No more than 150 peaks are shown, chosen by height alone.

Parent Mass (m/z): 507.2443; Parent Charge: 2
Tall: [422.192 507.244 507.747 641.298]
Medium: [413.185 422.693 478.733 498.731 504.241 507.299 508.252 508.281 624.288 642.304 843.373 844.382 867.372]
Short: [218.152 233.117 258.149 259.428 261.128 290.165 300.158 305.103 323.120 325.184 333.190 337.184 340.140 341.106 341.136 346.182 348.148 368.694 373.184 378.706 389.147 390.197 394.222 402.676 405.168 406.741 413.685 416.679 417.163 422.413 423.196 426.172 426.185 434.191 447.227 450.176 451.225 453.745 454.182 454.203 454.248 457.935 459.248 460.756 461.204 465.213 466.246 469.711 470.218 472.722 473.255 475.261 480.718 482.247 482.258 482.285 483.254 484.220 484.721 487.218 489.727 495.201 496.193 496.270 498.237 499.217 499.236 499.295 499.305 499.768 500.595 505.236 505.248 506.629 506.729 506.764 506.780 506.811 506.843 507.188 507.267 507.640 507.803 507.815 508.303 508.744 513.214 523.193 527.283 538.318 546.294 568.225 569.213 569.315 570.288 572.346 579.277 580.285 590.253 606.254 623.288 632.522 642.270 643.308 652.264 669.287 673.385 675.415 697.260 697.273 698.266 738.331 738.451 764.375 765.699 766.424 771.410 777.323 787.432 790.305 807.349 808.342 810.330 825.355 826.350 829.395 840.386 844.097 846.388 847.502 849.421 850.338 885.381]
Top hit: GIW(ox)HNNEK - 90%
Modified residues: oxidation on W3; Share of listed intensity explained: 58%; Measured neutral mass: 1012.474 Da; Residues whose order the peaks leave open: none
Ions assigned:
mz,ion
340.140,W(ox)H internal
373.184,b3
390.197,y3
413.185,y6-H2O++
413.685,y6-H2O++ isotope
422.192,y6++
422.693,y6++ isotope
423.196,y6++ 2nd isotope
434.191,b7++
454.182,W(ox)HN internal
470.218,y7-NH3++
478.733,y7++
487.218,y4-NH3
498.237,prec-H2O++
498.731,prec-NH3++
499.236,prec-NH3++ isotope
504.241,y4
505.248,y4 isotope
507.244,prec++
568.225,W(ox)HNN internal
623.288,y5-H2O
624.288,b5
641.298,y5
642.304,y5 isotope
643.308,y5 2nd isotope
738.331,b6
825.355,y6-H2O
826.350,y6-NH3
843.373,y6
844.382,y6 isotope
850.338,b7-NH3
867.372,b7

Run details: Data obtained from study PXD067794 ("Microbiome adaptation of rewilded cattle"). Biological source: Bos taurus. The study examines the gut microbiome of a herd of rewilded cattle foraging on forest plants, grasses and seaweeds, using metagenomics, metaproteomics and plant DNA sequencing. Faecal samples from one collection period were analysed by metaproteomics to see which forages are digested and how microbial functions look. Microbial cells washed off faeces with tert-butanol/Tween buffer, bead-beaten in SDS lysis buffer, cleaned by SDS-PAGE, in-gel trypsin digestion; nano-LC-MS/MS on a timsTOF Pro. The sample: material: feces; setting: rewilded free-ranging herd, forest and coastal foraging; extract: microbial cell protein, in-gel tryptic digest. Proteolysis: trypsin. Data acquired on timsTOF Pro.